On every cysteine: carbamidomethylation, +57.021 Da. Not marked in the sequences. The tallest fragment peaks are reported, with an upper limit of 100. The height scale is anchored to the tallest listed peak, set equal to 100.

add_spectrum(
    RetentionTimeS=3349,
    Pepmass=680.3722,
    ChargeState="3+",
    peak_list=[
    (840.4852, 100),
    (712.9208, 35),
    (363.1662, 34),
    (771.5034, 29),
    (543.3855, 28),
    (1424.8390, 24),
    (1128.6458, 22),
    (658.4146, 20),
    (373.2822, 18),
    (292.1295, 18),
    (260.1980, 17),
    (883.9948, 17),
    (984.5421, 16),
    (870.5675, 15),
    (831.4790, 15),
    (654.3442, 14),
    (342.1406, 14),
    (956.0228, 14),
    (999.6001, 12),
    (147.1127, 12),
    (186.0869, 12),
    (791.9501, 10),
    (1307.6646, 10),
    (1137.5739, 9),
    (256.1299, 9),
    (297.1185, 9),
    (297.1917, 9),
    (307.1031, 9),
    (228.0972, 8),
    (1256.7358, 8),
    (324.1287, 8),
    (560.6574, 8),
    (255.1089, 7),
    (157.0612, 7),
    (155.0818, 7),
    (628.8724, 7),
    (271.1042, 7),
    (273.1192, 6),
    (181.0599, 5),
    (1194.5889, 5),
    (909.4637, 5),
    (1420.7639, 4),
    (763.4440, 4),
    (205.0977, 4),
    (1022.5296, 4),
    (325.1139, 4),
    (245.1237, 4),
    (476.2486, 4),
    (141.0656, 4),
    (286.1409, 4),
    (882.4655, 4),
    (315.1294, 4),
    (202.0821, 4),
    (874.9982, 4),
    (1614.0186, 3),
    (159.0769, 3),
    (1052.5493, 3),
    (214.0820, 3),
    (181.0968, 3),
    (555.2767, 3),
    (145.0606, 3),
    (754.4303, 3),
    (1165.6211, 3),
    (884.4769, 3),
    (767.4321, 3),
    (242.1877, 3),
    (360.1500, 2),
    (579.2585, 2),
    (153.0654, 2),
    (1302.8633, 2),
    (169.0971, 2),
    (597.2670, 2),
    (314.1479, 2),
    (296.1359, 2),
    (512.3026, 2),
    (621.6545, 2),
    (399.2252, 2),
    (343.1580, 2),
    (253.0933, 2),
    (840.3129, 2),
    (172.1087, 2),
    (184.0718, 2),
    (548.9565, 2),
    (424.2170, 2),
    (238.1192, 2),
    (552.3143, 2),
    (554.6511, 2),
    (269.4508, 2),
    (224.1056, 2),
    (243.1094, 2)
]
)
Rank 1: AGGSSPGTPAKEEVLDGILLK
Confidence: 99%
Modified residues: none | Chemical formula: C89H151N23O31 | Precursor error: +0.1 ppm | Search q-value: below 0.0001 | Protein match: Carboxylesterase type B domain-containing protein (SMACR_02515, A0A8S8ZNF9) | Protein's organism: Sordaria macrospora | Neutral mass: 2038.095 Da
Ion assignments: 141.07: int(GT-H2O) | 145.06: int(GS) | 147.11: y1 | 155.08: int(PG) | 159.08: int(GT) | 169.10: int(PA) | 184.07: int(GGS-H2O) | 186.09: b3 | 202.08: int(GGS) | 238.12: int(PGT-H2O) | 242.19: y2-H2O | 245.12: a4 | 255.11: b4-H2O | 256.13: int(PGT) | 260.20: y2 | 273.12: b4 | 286.14: int(LDG) | 297.19: int(PAK) | 342.14: b5-H2O | 343.16: int(SPGT) | 360.15: b5 | 373.28: y3 | 399.23: int(LDGI) | 424.22: int(PGTPA) | 543.39: y5 | 552.31: int(PGTPAK) | 555.28: int(PAKEE) | 597.27: b8-H2O | 628.87: y11^2 | 654.34: int(PAKEEV) | 658.41: y6 | 712.92: y13^2 | 754.43: y14-H2O^2 | 763.44: y14^2 | 771.50: y7 | 791.95: y15^2 | 831.48: y16-H2O^2 | 840.49: y16^2 | 870.57: y8 | 875.00: y17-H2O^2 | 883.99: y17^2 | 956.02: y19^2 | 984.54: y20^2 | 999.60: y9 | 1128.65: y10 | 1256.74: y11 | 1424.84: y13

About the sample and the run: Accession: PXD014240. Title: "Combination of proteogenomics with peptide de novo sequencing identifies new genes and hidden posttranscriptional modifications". The sample is from Sordaria macrospora. Sample conditions: strain: R19027 (wild type); genotype: wild type; genome: PRJNA391581; material: mycelium; time: 7 days; medium: BMM liquid medium; method: trypsin digestion, pH 8. Proteins were subjected to digestion with trypsin.